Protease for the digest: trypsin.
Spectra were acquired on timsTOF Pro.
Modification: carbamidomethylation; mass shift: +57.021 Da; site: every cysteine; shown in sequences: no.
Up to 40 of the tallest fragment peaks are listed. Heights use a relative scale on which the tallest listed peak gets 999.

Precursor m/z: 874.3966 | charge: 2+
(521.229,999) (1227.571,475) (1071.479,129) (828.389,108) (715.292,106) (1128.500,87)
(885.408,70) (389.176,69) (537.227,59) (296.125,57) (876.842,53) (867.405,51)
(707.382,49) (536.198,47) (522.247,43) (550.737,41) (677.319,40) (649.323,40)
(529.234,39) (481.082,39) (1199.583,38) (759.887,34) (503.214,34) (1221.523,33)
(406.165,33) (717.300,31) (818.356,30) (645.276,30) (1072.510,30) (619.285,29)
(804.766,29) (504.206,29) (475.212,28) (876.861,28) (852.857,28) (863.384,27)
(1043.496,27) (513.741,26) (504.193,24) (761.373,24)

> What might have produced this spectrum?
HEYVGEIGWGVPQYN [very high]

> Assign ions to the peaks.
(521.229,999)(y4) (1227.571,475)(b11) (1071.479,129)(b9) (828.389,108)(b7) (715.292,106)(b6) (1128.500,87)(b10)
(885.408,70)(b8) (389.176,69)(int PQY) (537.227,59)(?) (296.125,57)(y2) (876.842,53)(?) (867.405,51)(b8-H2O)
(707.382,49)(?) (536.198,47)(?) (522.247,43)(?) (550.737,41)(?) (677.319,40)(y6) (649.323,40)(?)
(529.234,39)(b4) (481.082,39)(?) (1199.583,38)(?) (759.887,34)(?) (503.214,34)(?) (1221.523,33)(?)
(406.165,33)(y3-H2O) (717.300,31)(?) (818.356,30)(?) (645.276,30)(?) (1072.510,30)(?) (619.285,29)(?)
(804.766,29)(?) (504.206,29)(y4-NH3) (475.212,28)(?) (876.861,28)(?) (852.857,28)(?) (863.384,27)(y7)
(1043.496,27)(?) (513.741,26)(?) (504.193,24)(?) (761.373,24)(?)

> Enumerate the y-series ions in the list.
y2, y4, y6 and y7.

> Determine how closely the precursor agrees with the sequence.
The computed m/z is 874.4074; the error is therefore -12.3 ppm.